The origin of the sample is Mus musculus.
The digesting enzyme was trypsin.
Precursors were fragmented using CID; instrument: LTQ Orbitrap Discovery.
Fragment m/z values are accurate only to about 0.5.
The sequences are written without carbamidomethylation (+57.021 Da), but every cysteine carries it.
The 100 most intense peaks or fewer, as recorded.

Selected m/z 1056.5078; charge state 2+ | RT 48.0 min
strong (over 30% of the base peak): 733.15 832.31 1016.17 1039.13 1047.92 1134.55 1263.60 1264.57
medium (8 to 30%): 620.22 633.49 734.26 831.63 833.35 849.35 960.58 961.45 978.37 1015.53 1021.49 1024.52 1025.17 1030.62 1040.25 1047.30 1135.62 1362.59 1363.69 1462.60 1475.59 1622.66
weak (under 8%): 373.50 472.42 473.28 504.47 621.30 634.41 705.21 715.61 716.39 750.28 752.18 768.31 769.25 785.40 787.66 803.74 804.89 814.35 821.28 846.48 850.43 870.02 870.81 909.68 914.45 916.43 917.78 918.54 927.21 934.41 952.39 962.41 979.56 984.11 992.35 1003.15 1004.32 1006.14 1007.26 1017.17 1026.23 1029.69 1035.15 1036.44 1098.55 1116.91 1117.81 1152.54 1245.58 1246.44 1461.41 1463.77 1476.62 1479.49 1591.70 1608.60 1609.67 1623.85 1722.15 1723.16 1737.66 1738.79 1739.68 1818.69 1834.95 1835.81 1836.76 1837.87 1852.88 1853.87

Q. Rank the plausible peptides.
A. QM(+15.99)VDM(+15.99)LVESSNNVEMILK
Confidence: confident

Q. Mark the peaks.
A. 504.47 y4 | 633.49 y5 | 846.48 y7 | 960.58 y8 | 1134.55 y10 | 1263.60 y11 | 1362.59 y12 | 1475.59 y13 | 1622.66 y14 | 1737.66 y15 | 750.28 b6 | 849.35 b7 | 978.37 b8 | 1152.54 b10 | 1479.49 b13 | 1608.60 b14 | 1852.88 b16 | 1030.62 y9-17 | 1245.58 y11-18 | 473.28 b4-17 | 620.22 b5-17 | 733.15 b6-17 | 832.31 b7-17 | 1462.60 b13-17 | 1591.70 b14-17 | 1835.81 b16-17 | 821.28 a7 | 621.30 b5-17 13C | 634.41 y5 13C | 734.26 b6-17 13C | 833.35 b7-17 13C | 850.43 b7 13C | 979.56 b8 13C | 1135.62 y10 13C | 1246.44 y11-18 13C | 1264.57 y11 13C | 1363.69 y12 13C | 1463.77 b13-17 13C | 1476.62 y13 13C | 1623.85 y14 13C | 1738.79 y15 13C | 1853.87 b16 13C

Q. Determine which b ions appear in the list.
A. b6, b7, b8, b10, b13, b14 and b16.

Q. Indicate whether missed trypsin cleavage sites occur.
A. No.